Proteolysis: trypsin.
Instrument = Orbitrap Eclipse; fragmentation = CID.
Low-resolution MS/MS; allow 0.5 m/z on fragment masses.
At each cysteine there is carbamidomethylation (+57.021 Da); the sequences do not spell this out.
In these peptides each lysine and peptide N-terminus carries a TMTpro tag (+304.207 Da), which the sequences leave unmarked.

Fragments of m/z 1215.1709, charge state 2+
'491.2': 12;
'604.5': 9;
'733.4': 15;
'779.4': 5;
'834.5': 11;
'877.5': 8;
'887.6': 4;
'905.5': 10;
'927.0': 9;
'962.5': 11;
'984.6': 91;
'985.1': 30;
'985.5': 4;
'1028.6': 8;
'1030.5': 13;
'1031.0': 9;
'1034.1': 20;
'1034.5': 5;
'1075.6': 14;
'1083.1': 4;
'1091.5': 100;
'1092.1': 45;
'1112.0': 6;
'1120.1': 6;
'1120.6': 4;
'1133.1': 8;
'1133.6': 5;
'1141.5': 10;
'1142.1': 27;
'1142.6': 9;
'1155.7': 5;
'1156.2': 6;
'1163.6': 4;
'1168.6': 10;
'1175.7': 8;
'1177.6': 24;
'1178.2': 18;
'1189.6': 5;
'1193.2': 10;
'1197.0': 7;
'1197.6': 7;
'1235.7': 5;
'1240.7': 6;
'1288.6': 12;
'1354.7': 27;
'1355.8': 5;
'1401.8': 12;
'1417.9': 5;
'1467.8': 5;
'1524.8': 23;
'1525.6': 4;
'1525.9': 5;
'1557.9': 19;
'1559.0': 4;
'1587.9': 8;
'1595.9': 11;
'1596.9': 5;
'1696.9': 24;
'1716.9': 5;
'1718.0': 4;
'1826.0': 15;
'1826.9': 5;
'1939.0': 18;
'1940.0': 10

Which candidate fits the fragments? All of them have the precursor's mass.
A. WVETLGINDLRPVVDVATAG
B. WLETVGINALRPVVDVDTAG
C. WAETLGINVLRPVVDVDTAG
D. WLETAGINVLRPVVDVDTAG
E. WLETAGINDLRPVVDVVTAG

Which one? D, WLETAGINVLRPVVDVDTAG. How many b and y ions does each candidate match? 6 for A, 21 for B, 23 for C, 29 for D and 20 for E.

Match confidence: confident
Explained peaks: 491.2 is b1 | 604.5 is b2 | 733.4 is b3 | 779.4 is b11^2 | 834.5 is b4 | 877.5 is a5 | 887.6 is b5-18 | 905.5 is b5 | 927.0 is b14^2 | 962.5 is b6 | 984.6 is b15^2 | 1028.6 is y10 | 1034.1 is b16^2 | 1075.6 is b7 | 1091.5 is b17^2 | 1141.5 is y11 | 1142.1 is b18^2 | 1177.6 is b19^2 | 1189.6 is b8 | 1240.7 is y12 | 1288.6 is b9 | 1354.7 is y13 | 1355.8 is y13+i | 1401.8 is b10 | 1467.8 is y14 | 1524.8 is y15 | 1525.6 is y15+i | 1557.9 is b11 | 1559.0 is b11+i | 1595.9 is y16 | 1596.9 is y16+i | 1696.9 is y17 | 1826.0 is y18 | 1826.9 is y18+i | 1939.0 is y19 | 1940.0 is y19+i